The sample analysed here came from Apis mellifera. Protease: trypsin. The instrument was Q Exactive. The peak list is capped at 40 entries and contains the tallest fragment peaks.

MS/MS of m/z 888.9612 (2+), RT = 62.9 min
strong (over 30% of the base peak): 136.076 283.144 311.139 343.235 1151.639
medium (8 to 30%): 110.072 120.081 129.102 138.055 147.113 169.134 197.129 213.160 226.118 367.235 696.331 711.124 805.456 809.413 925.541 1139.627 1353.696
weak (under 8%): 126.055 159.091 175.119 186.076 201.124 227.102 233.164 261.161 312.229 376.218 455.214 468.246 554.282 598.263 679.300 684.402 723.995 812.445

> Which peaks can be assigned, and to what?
{"y(1) +K": 147.113, "y(3) +PV": 343.235, "y(6) +NNI": 684.402, "y(8) +LQ": 925.541, "y(10) +PE": 1151.639, "y(12) +SD": 1353.696, "b(2) +YF": 311.139, "y(1)-H2O": 129.102, "a(2)": 283.144, "internal PV-CO": 169.134, "internal PV": 197.129, "internal LS": 201.124, "internal PE": 227.102, "internal FL-CO": 233.164, "internal FL": 261.161, "internal DPEL": 455.214, "internal PELQ": 468.246, "internal PELQNN": 696.331, "imm F": 120.081, "imm Y": 136.076}

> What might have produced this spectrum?
YFLSDPELQNNIPVK (prob. 99%)

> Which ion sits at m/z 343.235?
Identity of m/z 343.235: y(3) - the last 3 residues (PVK), charge 1+.

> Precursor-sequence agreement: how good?
Computed m/z 888.9620, giving -0.9 ppm error.

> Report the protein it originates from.
Acyl-coenzyme A oxidase (LOC552757, A0A7M7MUI6), residues 47 to 61.

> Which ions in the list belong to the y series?
y1, y3, y6, y8, y10 and y12.